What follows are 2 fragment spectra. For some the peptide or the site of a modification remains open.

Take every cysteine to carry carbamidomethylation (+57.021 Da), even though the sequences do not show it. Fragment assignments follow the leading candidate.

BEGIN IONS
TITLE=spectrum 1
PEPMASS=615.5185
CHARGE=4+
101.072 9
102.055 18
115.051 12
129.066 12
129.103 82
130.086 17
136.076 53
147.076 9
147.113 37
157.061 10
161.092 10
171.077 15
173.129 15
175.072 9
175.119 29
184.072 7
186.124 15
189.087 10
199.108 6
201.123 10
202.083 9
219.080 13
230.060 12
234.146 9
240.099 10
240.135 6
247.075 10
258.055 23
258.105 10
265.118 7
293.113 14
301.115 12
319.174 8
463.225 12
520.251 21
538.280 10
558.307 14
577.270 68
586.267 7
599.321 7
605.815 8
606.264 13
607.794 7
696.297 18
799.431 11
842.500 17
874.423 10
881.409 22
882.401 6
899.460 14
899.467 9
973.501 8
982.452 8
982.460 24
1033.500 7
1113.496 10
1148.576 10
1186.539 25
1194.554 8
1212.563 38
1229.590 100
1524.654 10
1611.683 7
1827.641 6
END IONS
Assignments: 147.11 [y1] | 1033.50 [y8] | 1524.65 [y13] | 1611.68 [y14] | 186.12 [b2] | 129.10 [y1-H2O] | 130.09 [y1-NH3] | 240.14 [b3-NH3] | 102.06 [immonium E]
Best match: GKAESSNSSSSDDSSEEEEEKLK [0.60]
Measured neutral mass: 2458.045 Da

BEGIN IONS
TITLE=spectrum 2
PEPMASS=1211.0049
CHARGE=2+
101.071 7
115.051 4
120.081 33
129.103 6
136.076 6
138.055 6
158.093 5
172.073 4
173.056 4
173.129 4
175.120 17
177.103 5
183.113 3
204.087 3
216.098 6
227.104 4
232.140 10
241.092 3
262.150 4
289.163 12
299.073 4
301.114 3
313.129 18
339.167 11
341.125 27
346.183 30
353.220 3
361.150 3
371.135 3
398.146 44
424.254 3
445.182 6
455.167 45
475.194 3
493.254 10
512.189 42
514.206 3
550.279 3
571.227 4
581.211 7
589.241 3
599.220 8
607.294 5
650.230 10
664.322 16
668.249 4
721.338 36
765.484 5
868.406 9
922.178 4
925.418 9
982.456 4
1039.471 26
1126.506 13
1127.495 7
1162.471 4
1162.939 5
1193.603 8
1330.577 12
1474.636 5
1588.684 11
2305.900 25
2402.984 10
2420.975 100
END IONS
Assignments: 175.12 [y1] | 115.05 [b2] | 172.07 [b3] | 514.21 [b9] | 571.23 [b10] | 158.09 [y1-NH3] | 120.08 [immonium F]
Best match: GGGGGGGGGGGGGGGGAGAGGGSDFGCSAAAPR [0.60]
Measured neutral mass: 2419.995 Da

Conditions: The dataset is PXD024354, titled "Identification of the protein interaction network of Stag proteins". This sample is of Homo sapiens origin. The study maps chromatin-bound STAG1 (SA1) interaction partners in HCT116 cells with and without acute auxin-induced RAD21 (cohesin) degradation. SA1 immunoprecipitations from untreated, auxin-treated, control siRNA and SA1 siRNA cells, plus IgG mock pulldowns, were compared by label-free quantification in three biological replicates. Experimental condition: strain: HCT116 RAD21-mAID-mClover OsTIR1; material: chromatin-bound protein immunoprecipitate. enzyme=trypsin. Acquired on Q Exactive. Fragment peaks have been charge-reduced to 1+ wherever their charge could be determined.